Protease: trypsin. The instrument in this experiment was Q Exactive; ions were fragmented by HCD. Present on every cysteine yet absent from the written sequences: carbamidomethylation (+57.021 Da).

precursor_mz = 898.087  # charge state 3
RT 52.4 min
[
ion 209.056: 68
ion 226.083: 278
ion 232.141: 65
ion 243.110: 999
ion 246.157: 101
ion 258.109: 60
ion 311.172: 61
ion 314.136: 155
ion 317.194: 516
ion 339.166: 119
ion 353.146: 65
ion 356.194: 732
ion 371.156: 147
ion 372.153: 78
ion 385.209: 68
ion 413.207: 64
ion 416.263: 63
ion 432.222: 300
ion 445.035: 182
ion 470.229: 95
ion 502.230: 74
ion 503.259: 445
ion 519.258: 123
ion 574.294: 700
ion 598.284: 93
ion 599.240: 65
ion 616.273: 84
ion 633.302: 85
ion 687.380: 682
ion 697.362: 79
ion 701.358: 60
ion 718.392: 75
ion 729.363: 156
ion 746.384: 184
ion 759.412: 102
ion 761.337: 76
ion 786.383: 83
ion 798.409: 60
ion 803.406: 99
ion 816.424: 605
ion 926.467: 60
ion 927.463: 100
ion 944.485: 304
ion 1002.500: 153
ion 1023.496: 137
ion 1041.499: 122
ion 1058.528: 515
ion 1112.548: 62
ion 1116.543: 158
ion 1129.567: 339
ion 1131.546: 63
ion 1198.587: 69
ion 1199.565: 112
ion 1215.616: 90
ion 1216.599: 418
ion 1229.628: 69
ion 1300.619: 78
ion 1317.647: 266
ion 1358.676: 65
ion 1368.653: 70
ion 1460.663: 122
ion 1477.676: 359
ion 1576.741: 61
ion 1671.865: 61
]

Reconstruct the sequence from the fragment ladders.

Neutral precursor mass: 2691.239 Da, from m/z 898.087 at charge 3+.

y ladder from the C-terminus, baseline water + proton = 19.018:
y2 246.157: +227.139 = a gap that may be A + R, or L/I + N, or Q + V (this step gives no order)
y3 317.194: +71.037 = A
y4 432.222: +115.028 = D
y5 503.259: +71.037 = A
y6 574.294: +71.035 = A
y7 687.380: +113.086 = L/I
y8 816.424: +129.044 = E
y9 944.485: +128.061 = Q
y10 1058.528: +114.043 = N
y11 1129.567: +71.039 = A
y12 1216.599: +87.032 = S
y13 1317.647: +101.048 = T
y14 1477.676: +160.029 = C(+57.02)
y15 1576.741: +99.065 = V
Subtracting the last y ion from MH+: 1115.51 = a stretch of undetermined residues

b ladder (N-terminus first), start = proton (1.007):
b2 243.110: +242.103 = a gap that may be N + Q (this step gives no order)
b3 356.194: +113.084 = L/I
b4 519.258: +163.064 = Y
b ion 633.302: +114.044 = a mass that would fit N, or G + G
b ion 746.384: +113.082 = L/I
b ion 803.406: +57.022 = G
b ion 1116.543: +313.137 = a stretch of undetermined residues
b ion 1215.616: +99.073 = V

What the steps support is [242.103]LY[114.044]LG[313.137]VCTSANQELAADA[227.139]; they leave the rest open. Any L could be I.

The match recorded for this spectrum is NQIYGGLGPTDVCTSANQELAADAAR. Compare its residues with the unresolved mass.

- NQ: calculated 242.102, observed 242.103
- GG: calculated 114.043, observed 114.044
- PTD: calculated 313.127, observed 313.137
- AR: calculated 227.138, observed 227.139
Whole peptide: calculated 2691.256 Da, measured 2691.239.

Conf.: 0.90
Ion assignments: 226.08 (b(2)-NH3); 243.11 (b(2)); 246.16 (y(2)); 258.11 (internal QE); 314.14 (internal PTD); 317.19 (y(3)); 339.17 (b(3)-NH3); 356.19 (b(3)); 371.16 (internal GPTD); 372.15 (internal NQE); 385.21 (internal ELAA); 413.21 (internal PTDV); 432.22 (y(4)); 502.23 (b(4)-NH3); 503.26 (y(5)); 519.26 (b(4)); 574.29 (y(6)); 616.27 (b(6)-NH3); 633.30 (b(6)); 687.38 (y(7)); 718.39 (a(7)); 729.36 (b(7)-NH3); 746.38 (b(7)); 786.38 (b(8)-NH3); 798.41 (y(8)-H2O); 803.41 (b(8)); 816.42 (y(8)); 926.47 (y(9)-H2O); 927.46 (y(9)-NH3); 944.49 (y(9)); 1041.50 (y(10)-NH3); 1058.53 (y(10)); 1116.54 (b(11)); 1129.57 (y(11)); 1198.59 (b(12)-NH3); 1199.57 (y(12)-NH3); 1215.62 (b(12)); 1216.60 (y(12)); 1300.62 (y(13)-NH3); 1317.65 (y(13)); 1477.68 (y(14)); 1576.74 (y(15))